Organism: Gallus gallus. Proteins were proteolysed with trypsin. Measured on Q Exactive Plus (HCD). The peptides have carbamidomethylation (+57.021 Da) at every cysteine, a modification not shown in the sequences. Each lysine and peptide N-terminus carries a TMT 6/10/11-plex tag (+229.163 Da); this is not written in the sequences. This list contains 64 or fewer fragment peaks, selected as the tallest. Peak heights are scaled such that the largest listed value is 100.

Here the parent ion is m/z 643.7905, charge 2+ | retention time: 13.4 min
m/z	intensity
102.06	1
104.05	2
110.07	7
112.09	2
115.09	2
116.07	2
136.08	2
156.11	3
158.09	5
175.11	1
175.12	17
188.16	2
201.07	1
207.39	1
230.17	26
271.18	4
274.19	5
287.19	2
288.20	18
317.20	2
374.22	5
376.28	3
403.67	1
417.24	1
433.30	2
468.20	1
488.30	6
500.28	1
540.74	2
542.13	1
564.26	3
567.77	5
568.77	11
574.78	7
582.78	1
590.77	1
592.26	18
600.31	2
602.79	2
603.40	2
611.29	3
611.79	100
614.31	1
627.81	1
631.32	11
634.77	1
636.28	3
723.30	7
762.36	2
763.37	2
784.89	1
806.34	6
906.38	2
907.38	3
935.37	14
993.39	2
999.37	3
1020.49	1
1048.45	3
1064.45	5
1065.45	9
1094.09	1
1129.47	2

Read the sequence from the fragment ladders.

A precursor at m/z 643.7905 with charge 2+ means a neutral mass of 1285.566 Da.

The y-ion series, read from the C-terminus, with a start of 19.018 (water plus a proton):
y1 175.12: +156.10 = R
y2 288.20: +113.08 = L/I
y3 417.24: +129.04 = E
From the final y ion to the whole peptide (MH+): 869.33 = a stretch of undetermined residues

b series, reading in from the N-terminus, initial value a proton (1.007):
b1 317.20: +316.19 = S with the terminal +229.16
b3 592.26: +275.06 = a gap (could be C(+57.02) + D, in either order)
b4 723.30: +131.04 = M
b6 999.37: +276.07 = a gap (could be E + M(+15.99), in either order)
How far from the last b ion to MH+ minus water? 269.19 = a gap (could be L/I + R, in either order)

From b 723.30, y 417.24 and the neutral mass: 147.04 = M(+15.99)

These steps get as far as S[gap 275.06]MM(ox)ELR, leaving the gaps open. L = Leu or Ile.

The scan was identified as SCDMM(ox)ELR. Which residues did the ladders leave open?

C(cam)D accounts for the 275.06 gap (calc. 275.058).
The whole peptide comes to 1285.567 Da, against 1285.566 measured.

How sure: 95%
Could also be: SCDM(ox)MELR [5%]
Fragment assignments under the best match: imm. E at 102.06, imm. M at 104.05, imm. R-NH3 at 112.09, y(1)-NH3 at 158.09, y(1) at 175.12, tag ion at 230.17, y(2)-NH3 at 271.18, y(2) at 288.20, b(1) at 317.20, y(3) at 417.24, y(4)-CH4SO at 500.28, a(3) at 564.26, b(3) at 592.26, parent-CH4SO++ at 611.79, y(5)-CH4SO at 631.32, b(4) at 723.30, b(5)-CH4SO at 806.34, y(7)-CH4SO at 906.38, b(6)-CH4SO at 935.37, b(6) at 999.37